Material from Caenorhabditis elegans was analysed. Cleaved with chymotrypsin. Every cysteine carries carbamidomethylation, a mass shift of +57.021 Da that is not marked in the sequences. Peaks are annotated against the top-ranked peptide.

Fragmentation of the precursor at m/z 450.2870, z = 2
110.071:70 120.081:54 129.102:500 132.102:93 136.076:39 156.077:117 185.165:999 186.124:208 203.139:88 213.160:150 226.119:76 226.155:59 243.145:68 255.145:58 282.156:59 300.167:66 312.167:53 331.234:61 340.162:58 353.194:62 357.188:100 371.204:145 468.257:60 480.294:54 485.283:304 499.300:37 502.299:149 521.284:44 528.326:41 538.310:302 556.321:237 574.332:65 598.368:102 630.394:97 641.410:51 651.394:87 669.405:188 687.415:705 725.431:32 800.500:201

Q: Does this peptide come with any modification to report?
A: No modification to report.

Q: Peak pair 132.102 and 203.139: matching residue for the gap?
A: Gap 71.037: alanine (A), residue mass 71.037.

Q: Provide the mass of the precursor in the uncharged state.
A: 898.559 Da, which is the difference m/z − 1.00728 multiplied by 2.

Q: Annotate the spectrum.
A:
- 132.102: y1
- 203.139: y2
- 331.234: y3
- 502.299: y5
- 630.394: y6
- 687.415: y7
- 800.500: y8
- 213.160: b2
- 185.165: a2
- 186.124: internal-GK
- 243.145: internal-NK
- 300.167: internal-KGN
- 357.188: internal-GKGN
- 371.204: internal-GNKA

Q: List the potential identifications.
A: VIGKGNKAL - near certain

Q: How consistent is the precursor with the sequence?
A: m/z (calc) = 450.2873; error = -0.6 ppm.

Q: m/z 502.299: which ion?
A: At m/z 502.299: y5, corresponding to the last 5 residues (GNKAL), charge 1+.

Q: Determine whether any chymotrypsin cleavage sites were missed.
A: None were missed.